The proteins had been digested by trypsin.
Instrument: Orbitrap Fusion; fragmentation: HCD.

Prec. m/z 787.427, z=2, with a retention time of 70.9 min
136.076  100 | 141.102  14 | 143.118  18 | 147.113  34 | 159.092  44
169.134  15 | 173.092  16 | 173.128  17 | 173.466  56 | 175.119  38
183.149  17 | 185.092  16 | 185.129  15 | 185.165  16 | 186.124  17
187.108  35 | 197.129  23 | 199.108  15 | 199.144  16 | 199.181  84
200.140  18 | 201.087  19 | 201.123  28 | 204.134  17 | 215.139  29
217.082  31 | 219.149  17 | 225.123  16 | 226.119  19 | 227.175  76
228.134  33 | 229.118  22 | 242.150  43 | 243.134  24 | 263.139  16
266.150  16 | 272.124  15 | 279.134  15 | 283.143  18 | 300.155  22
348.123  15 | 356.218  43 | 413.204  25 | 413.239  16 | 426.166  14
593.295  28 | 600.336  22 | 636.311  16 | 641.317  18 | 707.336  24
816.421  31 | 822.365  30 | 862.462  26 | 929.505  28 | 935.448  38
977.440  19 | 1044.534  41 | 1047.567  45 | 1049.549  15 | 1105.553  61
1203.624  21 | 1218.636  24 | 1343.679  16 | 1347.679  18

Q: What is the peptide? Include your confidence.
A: LLELGLLDNPDAYK (very strong)

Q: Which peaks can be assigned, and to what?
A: 147.113 [y(1)] | 593.295 [y(5)] | 707.336 [y(6)] | 822.365 [y(7)] | 935.448 [y(8)] | 1105.553 [y(10)] | 1218.636 [y(11)] | 1347.679 [y(12)] | 227.175 [b(2)] | 356.218 [b(3)] | 199.181 [a(2)] | 300.155 [int ELG] | 413.239 [int LELG] | 136.076 [Y immonium]

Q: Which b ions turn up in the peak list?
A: b2 and b3.

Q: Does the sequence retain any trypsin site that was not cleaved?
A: None present.

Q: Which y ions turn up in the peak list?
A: y1, y5, y6, y7, y8, y10, y11 and y12.